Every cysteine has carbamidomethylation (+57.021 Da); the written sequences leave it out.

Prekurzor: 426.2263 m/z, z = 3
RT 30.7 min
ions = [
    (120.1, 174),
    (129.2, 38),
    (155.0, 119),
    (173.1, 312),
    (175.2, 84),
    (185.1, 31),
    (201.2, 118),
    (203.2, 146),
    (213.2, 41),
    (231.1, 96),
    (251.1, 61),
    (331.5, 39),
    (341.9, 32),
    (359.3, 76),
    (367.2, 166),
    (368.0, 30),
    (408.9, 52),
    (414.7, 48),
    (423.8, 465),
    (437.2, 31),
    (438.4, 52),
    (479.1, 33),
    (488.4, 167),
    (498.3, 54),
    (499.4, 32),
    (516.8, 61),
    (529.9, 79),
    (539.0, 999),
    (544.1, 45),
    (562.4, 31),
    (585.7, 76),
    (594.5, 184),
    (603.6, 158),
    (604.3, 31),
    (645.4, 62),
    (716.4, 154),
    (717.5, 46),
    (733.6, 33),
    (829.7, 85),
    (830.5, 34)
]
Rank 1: AETEIAFRPSR
ID confidence: 99%
Next best: none found
Modified residues: none
Intensity explained: 72%
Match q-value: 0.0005
Observed mass: 1275.657 Da
Order not fixed by the main ion series: A6-R8, P9-S10
What each peak is:
y9++: 539.0
y7++: 423.8
a2+: 173.1
y10-H2O++: 594.5
immonium F: 120.1
y8++: 488.4
y6++: 367.2
y10++: 603.6
y6-NH3+: 716.4
b2+: 201.2
y1+: 175.2
y3+: 359.3
y5-NH3+: 645.4
y4-NH3+: 498.3
y6-NH3+ iso1: 717.5
b5+: 544.1
y6+: 733.6

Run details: The sample under study is from Methylorubrum extorquens PA1. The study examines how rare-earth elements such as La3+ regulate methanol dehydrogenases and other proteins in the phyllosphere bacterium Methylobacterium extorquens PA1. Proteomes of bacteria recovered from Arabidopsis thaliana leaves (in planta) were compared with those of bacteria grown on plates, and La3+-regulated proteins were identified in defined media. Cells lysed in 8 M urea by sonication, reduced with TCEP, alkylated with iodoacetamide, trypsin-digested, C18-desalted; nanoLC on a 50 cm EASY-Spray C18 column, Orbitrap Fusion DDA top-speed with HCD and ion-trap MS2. Sample details: strain: PA1; material: bacterial cells. Protease: trypsin. Fragmentation was carried out by HCD, with Orbitrap Fusion as the instrument. MS2 resolution: low (0.5 m/z tolerance).